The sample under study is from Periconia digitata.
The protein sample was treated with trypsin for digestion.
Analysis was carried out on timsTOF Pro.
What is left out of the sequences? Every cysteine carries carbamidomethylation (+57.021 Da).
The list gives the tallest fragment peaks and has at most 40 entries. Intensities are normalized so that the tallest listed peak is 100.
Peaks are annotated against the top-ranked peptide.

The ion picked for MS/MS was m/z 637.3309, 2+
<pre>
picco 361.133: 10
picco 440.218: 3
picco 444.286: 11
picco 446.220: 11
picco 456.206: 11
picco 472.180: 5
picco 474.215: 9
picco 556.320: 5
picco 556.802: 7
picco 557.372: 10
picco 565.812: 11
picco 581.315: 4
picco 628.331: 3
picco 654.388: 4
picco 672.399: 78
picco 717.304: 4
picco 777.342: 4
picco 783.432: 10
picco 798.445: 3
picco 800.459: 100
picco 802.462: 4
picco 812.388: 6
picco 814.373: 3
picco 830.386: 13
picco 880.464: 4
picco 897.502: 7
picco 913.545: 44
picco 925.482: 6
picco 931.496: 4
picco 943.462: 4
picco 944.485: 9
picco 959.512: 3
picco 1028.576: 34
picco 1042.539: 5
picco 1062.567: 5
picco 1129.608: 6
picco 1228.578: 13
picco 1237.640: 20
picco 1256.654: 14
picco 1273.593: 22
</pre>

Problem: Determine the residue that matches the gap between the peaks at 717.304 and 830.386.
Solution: The distance between the peaks is 113.082, which fits the residue mass of leucine or isoleucine (L/I), 113.084.

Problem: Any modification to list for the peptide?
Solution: No, nothing to report.

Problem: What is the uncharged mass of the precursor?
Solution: Computed: 1272.647 Da. Method: (m/z − 1.00728) × 2.

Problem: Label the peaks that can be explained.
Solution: 444.286 = y4+; 557.372 = y5+ +L; 672.399 = y6+ +D; 800.459 = y7+ +Q; 913.545 = y8+ +L; 1028.576 = y9+ +D; 1129.608 = y10+ +T; 361.133 = b4+; 474.215 = b5+ +L; 717.304 = b7+ +QD; 830.386 = b8+ +L; 943.462 = b9+ +L; 1042.539 = b10+ +V; 654.388 = y6-H2O+; 783.432 = y7-NH3+; 556.320 = y10-H2O++; 556.802 = y10-NH3++; 456.206 = b5-H2O+; 812.388 = b8-H2O+; 446.220 = a5+; 628.331 = prec-H2O++

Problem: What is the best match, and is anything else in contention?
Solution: GSTDLQDLLVGR, probability 0.99